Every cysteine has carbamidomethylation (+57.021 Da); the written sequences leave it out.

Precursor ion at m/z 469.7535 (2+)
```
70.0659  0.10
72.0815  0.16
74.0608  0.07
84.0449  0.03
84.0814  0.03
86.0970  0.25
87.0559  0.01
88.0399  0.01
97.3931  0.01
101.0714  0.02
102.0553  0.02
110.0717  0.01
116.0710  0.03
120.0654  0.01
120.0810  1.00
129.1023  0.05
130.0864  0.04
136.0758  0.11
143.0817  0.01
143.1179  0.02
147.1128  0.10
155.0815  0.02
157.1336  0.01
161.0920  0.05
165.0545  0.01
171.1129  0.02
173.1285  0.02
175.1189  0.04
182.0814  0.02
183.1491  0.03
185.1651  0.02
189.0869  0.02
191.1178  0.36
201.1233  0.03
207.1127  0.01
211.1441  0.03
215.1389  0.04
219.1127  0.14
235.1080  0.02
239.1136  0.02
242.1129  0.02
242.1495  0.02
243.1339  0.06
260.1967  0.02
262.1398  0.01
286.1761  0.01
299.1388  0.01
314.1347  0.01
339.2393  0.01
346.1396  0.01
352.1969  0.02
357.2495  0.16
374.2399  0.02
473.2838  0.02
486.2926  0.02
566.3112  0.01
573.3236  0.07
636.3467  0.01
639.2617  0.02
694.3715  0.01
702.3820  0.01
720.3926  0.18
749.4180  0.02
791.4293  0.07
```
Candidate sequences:
- FAFSEPIK (confidence 99%)
Mods: none; Calculated monoisotopic mass: 937.4909 Da; Intensity explained: 72%; Backbone bonds with an ion: 7 of 7; Protein match: E1 ubiquitin-activating enzyme (PLOB_00023557, A0ABN8NMJ7); Residues: 633-640; Specificity: one end was not made by the enzyme
Assigned peaks:
70.0659: imm(P)
84.0449: imm(E-H2O)
84.0814: imm(K-NH3)
86.0970: imm(L/I)
102.0553: imm(E)
120.0810: imm(F)
129.1023: y1-H2O
130.0864: y1-NH3
147.1128: y1
183.1491: internal PI-CO
191.1178: a2
207.1127: internal FS-CO
211.1441: internal PI
219.1127: b2
235.1080: internal FS
260.1967: y2
314.1347: internal SEP
339.2393: y3-H2O
357.2495: y3
486.2926: y4
573.3236: y5
702.3820: y6-H2O
720.3926: y6
791.4293: y7

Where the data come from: The specimen is from Porites lobata. The sample: material: coral fragment; extract: host S9 post-mitochondrial protein fraction, tryptic digest. Peptides were generated by digestion with trypsin. Mass spectrometer Q Exactive, fragmentation HCD.